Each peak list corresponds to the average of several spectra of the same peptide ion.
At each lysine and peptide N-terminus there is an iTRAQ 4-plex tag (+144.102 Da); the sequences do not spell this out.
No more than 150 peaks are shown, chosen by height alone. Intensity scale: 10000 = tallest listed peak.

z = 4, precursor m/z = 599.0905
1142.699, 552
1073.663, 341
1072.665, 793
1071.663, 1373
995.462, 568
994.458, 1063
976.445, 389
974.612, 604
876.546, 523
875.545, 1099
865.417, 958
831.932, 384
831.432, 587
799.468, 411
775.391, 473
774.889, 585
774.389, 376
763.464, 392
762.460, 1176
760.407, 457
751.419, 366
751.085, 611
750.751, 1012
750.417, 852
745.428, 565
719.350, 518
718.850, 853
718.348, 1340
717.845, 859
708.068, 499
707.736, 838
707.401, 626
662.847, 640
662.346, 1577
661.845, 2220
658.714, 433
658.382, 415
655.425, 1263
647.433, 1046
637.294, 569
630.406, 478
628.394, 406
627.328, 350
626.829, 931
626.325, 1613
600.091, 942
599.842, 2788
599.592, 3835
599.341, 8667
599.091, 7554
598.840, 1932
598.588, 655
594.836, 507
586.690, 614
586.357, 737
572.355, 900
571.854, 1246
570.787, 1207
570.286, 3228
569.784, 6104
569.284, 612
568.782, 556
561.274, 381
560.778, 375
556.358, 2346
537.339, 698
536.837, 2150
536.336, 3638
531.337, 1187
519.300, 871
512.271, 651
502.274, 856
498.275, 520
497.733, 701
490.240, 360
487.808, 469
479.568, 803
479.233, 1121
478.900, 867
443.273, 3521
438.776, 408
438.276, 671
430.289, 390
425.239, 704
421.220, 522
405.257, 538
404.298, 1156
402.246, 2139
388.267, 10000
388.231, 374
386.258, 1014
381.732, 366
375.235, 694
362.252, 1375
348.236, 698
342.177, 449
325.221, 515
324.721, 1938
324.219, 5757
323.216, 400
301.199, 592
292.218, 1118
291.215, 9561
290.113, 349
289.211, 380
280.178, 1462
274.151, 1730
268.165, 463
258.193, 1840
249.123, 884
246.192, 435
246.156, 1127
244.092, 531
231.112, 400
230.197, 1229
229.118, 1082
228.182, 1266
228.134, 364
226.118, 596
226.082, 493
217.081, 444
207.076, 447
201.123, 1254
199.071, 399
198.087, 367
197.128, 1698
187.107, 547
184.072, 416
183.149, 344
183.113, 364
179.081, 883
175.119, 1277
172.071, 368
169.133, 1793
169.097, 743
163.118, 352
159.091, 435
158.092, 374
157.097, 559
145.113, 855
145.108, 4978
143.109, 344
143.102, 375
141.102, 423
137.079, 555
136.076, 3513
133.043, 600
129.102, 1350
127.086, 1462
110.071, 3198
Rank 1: EFSENKDIAPVIDVTRK (firm)
Modifications: only the fixed ones | Molecular formula: C98[13C]9H177N26[15N]3O32 | Explained intensity: 53% | Order taken from the database: S3-E4, N5-K6, V14-R16
Matched peaks:
y1 +K: 291.22
y4 +VTR: 647.43
y4(2+): 324.22
y5 +D: 762.46
y5(2+): 381.73
y6 +I: 875.55
y6(2+): 438.28
y7 +V: 974.61
y7(2+): 487.81
y8 +P: 1071.66
y8(2+): 536.34
y9 +A: 1142.70
y9(2+): 571.85
y10(2+) +I: 628.39
y13(3+) +NKD: 586.36
y15(3+) +SE: 658.38
y16(3+) +F: 707.40
b1 +E: 274.15
b2 +F: 421.22
b4 +SE: 637.29
b6(2+) +NK: 512.27
b7(2+) +D: 569.78
b8(2+) +I: 626.33
b9(2+) +A: 661.85
y2-17: 430.29
y3-17: 531.34
y4-17: 630.41
y5-17: 745.43
b3-18: 490.24
b7-18(2+): 560.78
b7-17(2+): 561.27
a1: 246.16
precursor-17(4+): 594.84
precursor(4+): 599.09
int. APV: 268.17
int. PVID: 425.24
int. NKD: 502.27
int. KDIA: 572.36
tag ion: 145.11
y1 13C: 292.22
y4(2+) 13C: 324.72
y4(2+) 13C2: 325.22
y6(2+) 13C: 438.78
y8(2+) 13C: 536.84
y8(2+) 13C2: 537.34
b7(2+) 13C: 570.29
b7(2+) 13C2: 570.79
y13(3+) 13C: 586.69
precursor(4+) 13C: 599.34
precursor(4+) 13C2: 599.59
precursor(4+) 13C3: 599.84
b8(2+) 13C: 626.83
b8(2+) 13C2: 627.33
y15(3+) 13C: 658.71
b9(2+) 13C: 662.35
b9(2+) 13C2: 662.85
y16(3+) 13C: 707.74
y16(3+) 13C2: 708.07
y5 13C: 763.46
y6 13C: 876.55
y8 13C: 1072.67
y8 13C2: 1073.66

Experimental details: The origin of the sample is Plasmodium falciparum. Fragment ions were generated by HCD.